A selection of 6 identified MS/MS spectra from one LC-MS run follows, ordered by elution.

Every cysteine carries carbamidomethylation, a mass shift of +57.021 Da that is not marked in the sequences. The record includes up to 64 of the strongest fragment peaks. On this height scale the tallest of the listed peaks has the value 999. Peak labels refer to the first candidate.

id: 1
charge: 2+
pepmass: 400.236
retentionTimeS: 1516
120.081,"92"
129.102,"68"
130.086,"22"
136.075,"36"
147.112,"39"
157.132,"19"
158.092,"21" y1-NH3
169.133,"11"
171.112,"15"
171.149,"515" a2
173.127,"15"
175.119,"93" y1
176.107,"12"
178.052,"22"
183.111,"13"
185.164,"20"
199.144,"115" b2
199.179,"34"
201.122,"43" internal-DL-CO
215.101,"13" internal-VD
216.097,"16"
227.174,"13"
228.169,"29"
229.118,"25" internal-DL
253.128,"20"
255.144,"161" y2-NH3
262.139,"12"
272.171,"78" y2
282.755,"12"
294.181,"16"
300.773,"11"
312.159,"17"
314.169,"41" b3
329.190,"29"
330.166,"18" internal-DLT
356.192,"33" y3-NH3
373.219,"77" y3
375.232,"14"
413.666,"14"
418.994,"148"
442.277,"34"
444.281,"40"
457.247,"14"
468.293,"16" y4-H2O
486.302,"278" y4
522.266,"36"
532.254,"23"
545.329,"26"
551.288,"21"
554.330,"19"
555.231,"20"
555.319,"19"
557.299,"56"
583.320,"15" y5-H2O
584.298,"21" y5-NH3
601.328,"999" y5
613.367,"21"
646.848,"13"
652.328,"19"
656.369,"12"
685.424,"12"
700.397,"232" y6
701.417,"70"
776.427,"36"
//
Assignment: VVDLTPR (confidence 0.99)
Chemical formula: C35H62N10O11
Theoretical neutral mass: 798.4600 Da
Neutral mass: 798.457 Da

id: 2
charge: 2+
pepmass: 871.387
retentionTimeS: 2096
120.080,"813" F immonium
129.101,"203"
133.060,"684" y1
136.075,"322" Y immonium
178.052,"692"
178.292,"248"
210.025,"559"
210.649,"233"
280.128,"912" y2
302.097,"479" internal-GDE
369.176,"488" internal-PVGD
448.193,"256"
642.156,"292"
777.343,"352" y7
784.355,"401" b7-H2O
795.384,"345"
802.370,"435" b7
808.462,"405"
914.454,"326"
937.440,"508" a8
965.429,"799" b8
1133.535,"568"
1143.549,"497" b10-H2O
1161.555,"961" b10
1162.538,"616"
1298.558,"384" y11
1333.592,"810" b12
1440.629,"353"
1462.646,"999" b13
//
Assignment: ESLNDSRYPVGDEFN (confidence 0.99)
Chemical formula: C74H108N20O29
Theoretical neutral mass: 1740.7591 Da
Neutral mass: 1740.759 Da

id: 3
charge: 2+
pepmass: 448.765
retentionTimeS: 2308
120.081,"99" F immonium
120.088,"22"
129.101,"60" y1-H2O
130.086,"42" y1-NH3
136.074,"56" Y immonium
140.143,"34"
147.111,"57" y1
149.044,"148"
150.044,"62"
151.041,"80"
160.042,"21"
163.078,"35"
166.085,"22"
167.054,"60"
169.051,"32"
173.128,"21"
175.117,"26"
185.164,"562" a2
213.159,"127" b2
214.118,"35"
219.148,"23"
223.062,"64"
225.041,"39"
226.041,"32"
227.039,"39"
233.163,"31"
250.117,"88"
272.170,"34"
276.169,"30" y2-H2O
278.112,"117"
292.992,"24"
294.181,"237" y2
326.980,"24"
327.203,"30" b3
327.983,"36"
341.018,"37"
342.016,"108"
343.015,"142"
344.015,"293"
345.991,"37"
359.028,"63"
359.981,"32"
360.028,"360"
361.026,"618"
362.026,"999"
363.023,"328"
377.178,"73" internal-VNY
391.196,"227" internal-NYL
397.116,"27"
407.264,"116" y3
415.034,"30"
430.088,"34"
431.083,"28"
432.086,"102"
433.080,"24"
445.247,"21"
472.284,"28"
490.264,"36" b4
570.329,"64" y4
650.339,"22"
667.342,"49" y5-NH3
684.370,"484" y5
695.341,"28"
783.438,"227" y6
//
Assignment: LVNYLFK (confidence 0.99)
Chemical formula: C45H69N9O10
Theoretical neutral mass: 895.5167 Da
Neutral mass: 895.515 Da

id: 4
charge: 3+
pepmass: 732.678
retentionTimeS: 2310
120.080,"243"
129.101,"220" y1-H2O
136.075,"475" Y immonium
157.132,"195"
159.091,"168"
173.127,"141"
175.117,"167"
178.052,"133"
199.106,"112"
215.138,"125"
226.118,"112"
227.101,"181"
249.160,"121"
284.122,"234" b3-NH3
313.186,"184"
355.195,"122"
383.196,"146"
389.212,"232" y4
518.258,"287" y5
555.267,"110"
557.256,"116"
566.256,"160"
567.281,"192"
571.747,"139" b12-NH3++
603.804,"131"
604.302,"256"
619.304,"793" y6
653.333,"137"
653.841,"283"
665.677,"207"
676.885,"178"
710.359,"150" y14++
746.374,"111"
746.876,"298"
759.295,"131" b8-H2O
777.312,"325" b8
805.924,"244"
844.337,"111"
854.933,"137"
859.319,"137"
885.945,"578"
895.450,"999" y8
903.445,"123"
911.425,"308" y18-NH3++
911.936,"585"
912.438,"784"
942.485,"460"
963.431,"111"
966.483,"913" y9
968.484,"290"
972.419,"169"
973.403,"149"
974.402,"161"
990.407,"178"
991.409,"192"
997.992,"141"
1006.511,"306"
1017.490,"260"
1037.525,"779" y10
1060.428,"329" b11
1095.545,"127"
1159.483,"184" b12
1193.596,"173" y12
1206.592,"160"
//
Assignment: GDKGM[Oxidation]NASPEGVAAYLTENAGK (confidence 0.90)
Chemical formula: C91H146N26O35S
Theoretical neutral mass: 2195.0165 Da
Neutral mass: 2195.012 Da

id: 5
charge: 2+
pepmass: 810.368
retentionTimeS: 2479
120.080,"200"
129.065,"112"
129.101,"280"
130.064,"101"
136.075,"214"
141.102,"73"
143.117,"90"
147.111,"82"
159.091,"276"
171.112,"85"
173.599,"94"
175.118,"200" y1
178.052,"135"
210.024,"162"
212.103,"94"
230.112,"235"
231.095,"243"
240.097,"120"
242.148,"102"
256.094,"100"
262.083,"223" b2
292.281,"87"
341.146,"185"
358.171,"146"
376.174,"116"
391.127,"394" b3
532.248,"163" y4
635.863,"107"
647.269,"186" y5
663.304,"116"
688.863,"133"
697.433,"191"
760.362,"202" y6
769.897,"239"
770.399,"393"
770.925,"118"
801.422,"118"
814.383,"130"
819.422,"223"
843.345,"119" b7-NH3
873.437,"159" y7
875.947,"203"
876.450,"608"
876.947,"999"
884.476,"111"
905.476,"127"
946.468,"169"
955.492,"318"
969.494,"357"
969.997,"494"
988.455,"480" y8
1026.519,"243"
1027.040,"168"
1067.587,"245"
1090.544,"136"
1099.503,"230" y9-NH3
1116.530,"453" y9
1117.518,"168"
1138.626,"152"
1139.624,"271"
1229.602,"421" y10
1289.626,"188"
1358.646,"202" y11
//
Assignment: M[Oxidation]NELQDLLDNNER (confidence 0.99)
Chemical formula: C64H106N20O27S
Theoretical neutral mass: 1618.7257 Da
Neutral mass: 1618.721 Da

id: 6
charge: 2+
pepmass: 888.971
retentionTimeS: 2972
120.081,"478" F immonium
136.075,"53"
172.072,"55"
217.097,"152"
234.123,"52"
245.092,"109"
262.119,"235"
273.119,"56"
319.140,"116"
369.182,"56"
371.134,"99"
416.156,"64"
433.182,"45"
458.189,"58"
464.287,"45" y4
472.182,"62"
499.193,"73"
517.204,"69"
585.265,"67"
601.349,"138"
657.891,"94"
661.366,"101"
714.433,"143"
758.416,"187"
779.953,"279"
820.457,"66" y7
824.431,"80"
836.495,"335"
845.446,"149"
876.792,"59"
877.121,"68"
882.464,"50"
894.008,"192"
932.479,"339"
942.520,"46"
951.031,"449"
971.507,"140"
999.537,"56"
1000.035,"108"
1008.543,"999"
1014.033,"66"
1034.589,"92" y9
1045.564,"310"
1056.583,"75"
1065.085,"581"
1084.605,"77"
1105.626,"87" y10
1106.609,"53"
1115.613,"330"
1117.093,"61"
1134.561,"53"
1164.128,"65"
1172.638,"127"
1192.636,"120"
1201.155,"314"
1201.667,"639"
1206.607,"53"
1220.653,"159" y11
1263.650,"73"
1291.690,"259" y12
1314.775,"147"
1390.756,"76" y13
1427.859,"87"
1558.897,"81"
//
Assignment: LDGTVADATLLQDGFLK (confidence 0.90)
Chemical formula: C79H129N19O27
Theoretical neutral mass: 1775.9305 Da
Neutral mass: 1775.927 Da

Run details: Digestion: trypsin. The fragmentation method was HCD, and the measurements were made on LTQ Orbitrap Elite.